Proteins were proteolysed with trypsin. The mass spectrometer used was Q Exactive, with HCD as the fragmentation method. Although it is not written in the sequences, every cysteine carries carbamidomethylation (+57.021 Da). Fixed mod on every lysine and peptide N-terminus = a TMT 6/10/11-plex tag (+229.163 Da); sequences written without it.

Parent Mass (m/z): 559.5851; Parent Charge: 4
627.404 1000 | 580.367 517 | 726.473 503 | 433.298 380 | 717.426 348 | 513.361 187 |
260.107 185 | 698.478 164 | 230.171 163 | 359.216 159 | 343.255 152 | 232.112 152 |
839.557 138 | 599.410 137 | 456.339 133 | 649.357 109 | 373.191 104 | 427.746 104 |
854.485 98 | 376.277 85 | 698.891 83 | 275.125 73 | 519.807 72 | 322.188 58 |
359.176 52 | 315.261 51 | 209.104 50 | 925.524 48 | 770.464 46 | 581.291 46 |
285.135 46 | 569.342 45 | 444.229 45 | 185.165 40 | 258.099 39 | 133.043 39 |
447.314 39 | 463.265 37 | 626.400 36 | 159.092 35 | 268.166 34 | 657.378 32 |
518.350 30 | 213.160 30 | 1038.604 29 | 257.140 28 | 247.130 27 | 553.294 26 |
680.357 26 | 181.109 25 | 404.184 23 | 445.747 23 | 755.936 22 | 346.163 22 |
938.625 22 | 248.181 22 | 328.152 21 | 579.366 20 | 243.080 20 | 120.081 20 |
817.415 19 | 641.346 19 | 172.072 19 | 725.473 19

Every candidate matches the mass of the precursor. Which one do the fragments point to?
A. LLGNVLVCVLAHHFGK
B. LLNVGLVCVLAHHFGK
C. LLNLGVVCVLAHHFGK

A - LLGNVLVCVLAHHFGK. The matched b and y ions number 21 for A, 19 for B and 18 for C.

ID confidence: near certain, 99%
Interpreted peaks: 627.404: b4; 580.367: y3; 726.473: b5; 433.298: y2; 717.426: y4; 513.361: b3; 260.107: VC internal; 698.478: a5; 230.171: whole tag; 359.216: y4(2+); 343.255: b1; 232.112: VC-CO internal; 839.557: b6; 599.410: a4; 456.339: b2; 649.357: y9(2+); 373.191: LVC internal; 427.746: y5(2+); 854.485: y5; 376.277: y1; 698.891: y10(2+); 275.125: HH internal; 519.807: y7(2+); 322.188: LAH internal; 359.176: VCV internal; 315.261: a1; 209.104: AH internal; 925.524: y6; 285.135: HF internal; 569.342: y8(2+); 444.229: CVLA internal; 185.165: VL-CO internal; 133.043: imm(C(cam)); 463.265: y6(2+); 213.160: VL internal; 1038.604: y7; 257.140: HF-CO internal; 247.130: HH-CO internal; 181.109: AH-CO internal; 346.163: AHH internal; 938.625: b7; 120.081: imm(F); 172.072: GN internal